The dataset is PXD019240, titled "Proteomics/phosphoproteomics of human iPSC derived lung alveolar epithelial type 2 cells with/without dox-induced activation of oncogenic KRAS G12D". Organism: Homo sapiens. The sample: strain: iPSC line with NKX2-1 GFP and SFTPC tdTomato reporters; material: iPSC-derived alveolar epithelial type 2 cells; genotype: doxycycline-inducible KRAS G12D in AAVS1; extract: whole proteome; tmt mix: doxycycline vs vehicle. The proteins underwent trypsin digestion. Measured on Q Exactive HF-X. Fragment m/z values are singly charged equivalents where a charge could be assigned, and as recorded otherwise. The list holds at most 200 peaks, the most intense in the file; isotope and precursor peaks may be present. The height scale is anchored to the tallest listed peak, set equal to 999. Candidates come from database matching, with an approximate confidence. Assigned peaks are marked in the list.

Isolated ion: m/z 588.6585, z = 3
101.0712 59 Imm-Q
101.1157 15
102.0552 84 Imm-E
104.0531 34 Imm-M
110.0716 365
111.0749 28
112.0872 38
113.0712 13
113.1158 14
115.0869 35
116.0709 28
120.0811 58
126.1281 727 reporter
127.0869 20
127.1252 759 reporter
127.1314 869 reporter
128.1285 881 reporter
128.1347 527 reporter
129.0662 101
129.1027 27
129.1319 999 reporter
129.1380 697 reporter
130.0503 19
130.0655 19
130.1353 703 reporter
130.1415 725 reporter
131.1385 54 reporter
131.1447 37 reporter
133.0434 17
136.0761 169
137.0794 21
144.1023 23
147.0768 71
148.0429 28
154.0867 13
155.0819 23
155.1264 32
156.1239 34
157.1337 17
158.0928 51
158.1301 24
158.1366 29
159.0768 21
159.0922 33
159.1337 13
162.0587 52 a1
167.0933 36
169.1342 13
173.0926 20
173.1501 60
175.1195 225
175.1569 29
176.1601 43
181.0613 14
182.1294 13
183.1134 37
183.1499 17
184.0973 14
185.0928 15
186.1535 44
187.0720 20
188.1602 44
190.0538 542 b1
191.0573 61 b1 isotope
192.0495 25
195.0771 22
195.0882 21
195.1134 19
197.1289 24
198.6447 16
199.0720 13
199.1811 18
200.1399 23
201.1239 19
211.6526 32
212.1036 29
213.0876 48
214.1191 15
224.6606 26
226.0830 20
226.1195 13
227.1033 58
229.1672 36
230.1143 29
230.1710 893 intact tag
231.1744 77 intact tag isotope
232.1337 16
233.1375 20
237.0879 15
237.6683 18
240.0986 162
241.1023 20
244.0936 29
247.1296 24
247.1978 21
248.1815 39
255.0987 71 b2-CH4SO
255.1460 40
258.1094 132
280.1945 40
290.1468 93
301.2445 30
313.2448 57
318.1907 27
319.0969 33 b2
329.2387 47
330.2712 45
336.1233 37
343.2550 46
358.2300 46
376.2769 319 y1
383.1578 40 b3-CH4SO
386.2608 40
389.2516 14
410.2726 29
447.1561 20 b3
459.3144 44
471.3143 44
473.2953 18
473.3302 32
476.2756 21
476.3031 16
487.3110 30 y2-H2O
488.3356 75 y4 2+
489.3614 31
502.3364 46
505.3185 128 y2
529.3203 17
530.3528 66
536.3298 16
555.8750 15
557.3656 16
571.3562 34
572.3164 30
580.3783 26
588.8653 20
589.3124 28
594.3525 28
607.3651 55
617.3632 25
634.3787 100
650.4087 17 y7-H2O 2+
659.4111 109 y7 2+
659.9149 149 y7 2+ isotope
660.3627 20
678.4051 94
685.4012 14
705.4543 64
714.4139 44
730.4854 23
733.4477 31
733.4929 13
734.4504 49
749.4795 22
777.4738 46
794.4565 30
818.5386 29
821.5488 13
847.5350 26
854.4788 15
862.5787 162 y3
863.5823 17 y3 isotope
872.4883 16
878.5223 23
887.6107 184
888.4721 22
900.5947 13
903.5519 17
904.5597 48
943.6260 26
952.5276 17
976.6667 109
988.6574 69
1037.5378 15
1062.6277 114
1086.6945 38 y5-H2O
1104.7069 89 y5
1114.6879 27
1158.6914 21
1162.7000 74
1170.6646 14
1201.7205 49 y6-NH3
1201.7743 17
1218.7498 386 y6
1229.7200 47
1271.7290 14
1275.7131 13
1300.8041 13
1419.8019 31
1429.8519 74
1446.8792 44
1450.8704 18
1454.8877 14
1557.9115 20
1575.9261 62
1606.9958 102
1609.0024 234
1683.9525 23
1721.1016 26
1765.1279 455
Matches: {"(ac)-M(ox)EQVNELK(tmt)EK(tmt)": "secure, 99%"}
Modified residues: acetylation on the N-terminus, oxidation on M1, a TMT 6/10/11-plex tag on K8 and a TMT 6/10/11-plex tag on K10; Mass error: -0.2 ppm; Matched intensity: 60%; Backbone bonds with an ion: 9 of 9; Species: Homo sapiens; Order taken from the database: none